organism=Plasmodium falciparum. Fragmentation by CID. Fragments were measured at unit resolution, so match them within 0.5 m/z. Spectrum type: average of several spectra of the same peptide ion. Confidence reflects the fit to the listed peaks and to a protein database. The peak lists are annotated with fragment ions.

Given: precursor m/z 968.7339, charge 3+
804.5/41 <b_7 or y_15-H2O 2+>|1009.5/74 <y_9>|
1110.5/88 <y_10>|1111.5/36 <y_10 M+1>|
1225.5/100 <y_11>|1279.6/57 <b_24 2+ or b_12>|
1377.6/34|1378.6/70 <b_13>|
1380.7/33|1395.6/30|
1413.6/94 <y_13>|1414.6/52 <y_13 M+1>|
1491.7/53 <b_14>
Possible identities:
  DKSDDDQSTTADVLSTDTDDSETDAEK, 90%
Modified residues: none | Chemical formula: C112H178N30O60 | Calculated monoisotopic mass: 2903.1800 Da | Explained intensity: 87% | Bonds covered: 5 of 26 | Order not fixed by the main ion series: D1-V13, S15-T16, D19-K27